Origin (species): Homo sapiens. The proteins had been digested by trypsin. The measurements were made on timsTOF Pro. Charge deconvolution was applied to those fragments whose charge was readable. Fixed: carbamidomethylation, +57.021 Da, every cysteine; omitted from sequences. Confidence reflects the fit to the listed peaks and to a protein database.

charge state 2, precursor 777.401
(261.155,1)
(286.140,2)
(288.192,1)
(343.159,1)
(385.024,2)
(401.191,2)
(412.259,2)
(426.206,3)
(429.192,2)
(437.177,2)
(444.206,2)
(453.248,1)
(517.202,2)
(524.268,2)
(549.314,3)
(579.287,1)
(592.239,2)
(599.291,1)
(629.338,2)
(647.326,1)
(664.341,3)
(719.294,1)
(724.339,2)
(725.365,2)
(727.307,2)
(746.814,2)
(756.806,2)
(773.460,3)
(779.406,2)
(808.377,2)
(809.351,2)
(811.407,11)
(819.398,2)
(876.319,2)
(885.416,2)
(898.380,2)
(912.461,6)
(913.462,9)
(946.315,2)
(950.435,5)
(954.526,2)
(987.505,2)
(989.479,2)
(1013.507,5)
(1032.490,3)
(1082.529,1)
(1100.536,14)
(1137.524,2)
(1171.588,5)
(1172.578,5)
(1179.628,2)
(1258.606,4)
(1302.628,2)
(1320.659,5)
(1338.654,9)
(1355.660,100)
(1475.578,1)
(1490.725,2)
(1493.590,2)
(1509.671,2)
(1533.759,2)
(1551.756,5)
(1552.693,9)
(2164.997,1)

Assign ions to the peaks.
549.31: y4
664.34: y5 +D
811.41: y6 +F
912.46: y7 +T
1013.51: y8 +T
1100.54: y9 +S
1258.61: y11 +SA
1355.66: y12 +P
1082.53: y9-H2O
343.16: internal PSAS
444.21: internal PSAST

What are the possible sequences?
- VVPSASTTFDNFLR (firm)

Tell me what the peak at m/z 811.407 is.
The peak at m/z 811.407 is the ion y6, which here means the last 6 residues (FDNFLR), charge 1+.

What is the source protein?
ADAM DEC1 (ADAMDEC1, O15204), residues 279 to 292.

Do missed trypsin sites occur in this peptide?
The peptide contains none.

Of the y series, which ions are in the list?
y4, y5, y6, y7, y8, y9, y11 and y12.